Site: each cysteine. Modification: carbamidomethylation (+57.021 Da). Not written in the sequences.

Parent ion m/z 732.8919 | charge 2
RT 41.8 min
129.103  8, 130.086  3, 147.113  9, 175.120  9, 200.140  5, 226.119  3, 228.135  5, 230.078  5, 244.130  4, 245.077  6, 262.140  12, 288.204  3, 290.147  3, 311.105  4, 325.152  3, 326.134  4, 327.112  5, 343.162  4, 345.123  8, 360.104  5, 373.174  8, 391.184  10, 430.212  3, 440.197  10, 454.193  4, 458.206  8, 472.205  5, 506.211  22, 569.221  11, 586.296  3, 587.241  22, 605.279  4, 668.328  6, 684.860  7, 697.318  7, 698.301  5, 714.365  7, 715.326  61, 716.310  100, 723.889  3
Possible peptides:
1) EAATAAERPPPGAVK - possible
2) TMESRKALEMLR - unlikely
Ions assigned (top candidate): y1 (147.113), b4 (373.174), y1-H2O (129.103), y1-NH3 (130.086), a3 (244.130), precursor-H2O 2+ (723.889)

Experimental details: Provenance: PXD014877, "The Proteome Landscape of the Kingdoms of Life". A survey of the proteomes of about 100 taxonomically diverse organisms from all kingdoms of life (bacteria, archaea, protists, fungi, plants, animals), measured with one standardized workflow using a microstructured chromatography column. Eukaryotic digests were split into 8 high-pH reversed-phase fractions, while prokaryotes were measured as single runs. The data are used to compare proteome composition across species and to train peptide property prediction. Sample details: organism: Gallus gallus; fraction: high-pH fraction 7. The protease used was trypsin. Acquisition: HCD on Q Exactive.